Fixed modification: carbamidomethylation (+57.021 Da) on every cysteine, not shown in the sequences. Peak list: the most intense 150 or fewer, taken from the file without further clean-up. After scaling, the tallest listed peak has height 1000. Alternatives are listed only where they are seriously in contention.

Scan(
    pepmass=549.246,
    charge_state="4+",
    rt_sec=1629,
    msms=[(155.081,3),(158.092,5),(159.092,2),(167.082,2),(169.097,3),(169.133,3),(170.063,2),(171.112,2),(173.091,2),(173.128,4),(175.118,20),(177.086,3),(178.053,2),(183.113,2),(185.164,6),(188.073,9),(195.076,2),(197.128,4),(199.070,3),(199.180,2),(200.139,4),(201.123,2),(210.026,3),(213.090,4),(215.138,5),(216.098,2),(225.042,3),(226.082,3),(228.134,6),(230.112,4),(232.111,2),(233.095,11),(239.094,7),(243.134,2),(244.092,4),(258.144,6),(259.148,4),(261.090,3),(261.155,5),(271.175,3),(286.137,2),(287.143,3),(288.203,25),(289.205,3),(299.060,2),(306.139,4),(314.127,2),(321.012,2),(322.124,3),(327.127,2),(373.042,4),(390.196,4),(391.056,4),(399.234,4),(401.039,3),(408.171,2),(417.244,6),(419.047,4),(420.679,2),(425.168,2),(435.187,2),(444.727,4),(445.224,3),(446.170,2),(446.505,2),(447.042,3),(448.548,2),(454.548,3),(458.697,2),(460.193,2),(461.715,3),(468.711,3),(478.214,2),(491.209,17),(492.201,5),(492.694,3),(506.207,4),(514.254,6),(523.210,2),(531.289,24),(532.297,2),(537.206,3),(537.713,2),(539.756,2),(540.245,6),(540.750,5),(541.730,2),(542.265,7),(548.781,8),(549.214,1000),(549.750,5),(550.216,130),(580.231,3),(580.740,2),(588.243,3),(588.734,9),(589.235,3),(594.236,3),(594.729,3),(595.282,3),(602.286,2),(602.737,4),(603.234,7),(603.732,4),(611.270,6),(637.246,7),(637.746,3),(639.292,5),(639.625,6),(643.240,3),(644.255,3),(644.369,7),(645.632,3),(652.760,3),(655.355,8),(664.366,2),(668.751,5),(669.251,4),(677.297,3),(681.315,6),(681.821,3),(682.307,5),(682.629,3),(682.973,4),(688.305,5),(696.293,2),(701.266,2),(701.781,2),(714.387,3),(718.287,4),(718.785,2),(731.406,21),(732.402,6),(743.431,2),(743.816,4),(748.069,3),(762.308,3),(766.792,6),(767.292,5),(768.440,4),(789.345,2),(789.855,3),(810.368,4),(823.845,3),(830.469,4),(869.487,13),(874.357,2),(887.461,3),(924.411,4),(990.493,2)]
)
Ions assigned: no assignments
Top hit: unknown
Precursor neutral mass: 2192.955 Da

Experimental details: The proteins had been digested by trypsin. Fragment spectra were generated by HCD and measured on Q Exactive HF.